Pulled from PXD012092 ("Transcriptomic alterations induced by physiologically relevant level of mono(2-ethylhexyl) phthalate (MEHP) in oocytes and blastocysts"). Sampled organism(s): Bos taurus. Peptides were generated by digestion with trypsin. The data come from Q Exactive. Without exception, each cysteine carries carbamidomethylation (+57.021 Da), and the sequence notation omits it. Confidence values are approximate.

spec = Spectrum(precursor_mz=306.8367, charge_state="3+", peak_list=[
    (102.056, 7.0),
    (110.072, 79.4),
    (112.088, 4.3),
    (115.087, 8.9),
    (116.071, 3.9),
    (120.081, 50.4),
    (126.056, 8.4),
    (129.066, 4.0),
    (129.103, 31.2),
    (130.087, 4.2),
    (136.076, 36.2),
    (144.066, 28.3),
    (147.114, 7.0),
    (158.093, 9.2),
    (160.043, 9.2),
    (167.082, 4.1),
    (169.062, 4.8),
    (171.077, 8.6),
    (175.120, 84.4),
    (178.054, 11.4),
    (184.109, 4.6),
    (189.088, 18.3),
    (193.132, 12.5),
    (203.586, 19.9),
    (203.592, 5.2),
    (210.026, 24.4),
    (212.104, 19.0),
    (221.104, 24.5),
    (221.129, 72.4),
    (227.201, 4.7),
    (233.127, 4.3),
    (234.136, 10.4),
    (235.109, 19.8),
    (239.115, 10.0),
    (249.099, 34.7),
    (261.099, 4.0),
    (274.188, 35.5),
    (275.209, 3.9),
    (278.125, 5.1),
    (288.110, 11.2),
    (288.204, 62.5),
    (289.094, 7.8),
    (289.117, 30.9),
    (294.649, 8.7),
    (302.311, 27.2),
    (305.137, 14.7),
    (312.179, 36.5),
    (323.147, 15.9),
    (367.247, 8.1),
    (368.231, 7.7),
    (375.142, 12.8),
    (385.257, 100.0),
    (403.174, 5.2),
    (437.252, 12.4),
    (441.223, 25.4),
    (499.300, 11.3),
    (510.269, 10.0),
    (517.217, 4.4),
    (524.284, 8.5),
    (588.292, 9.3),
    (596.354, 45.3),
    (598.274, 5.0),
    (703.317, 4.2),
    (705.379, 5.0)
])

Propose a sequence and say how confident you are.
GQHPNPLR (prob. 0.99)

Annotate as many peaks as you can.
110.072 -> imm H; 112.088 -> imm R-NH3; 158.093 -> a2; 169.062 -> b2-NH3; 175.120 -> y1; 193.132 -> y3^2+; 288.204 -> y2; 305.137 -> b3-H2O; 323.147 -> b3; 367.247 -> y3-H2O; 368.231 -> y3-NH3; 385.257 -> y3; 403.174 -> b4-NH3; 499.300 -> y4; 517.217 -> b5-NH3; 596.354 -> y5

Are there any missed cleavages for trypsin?
No.

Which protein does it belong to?
Platelet-activating factor acetylhydrolase IB subunit alpha1 (PAFAH1B3, Q29460), residues 142 to 149.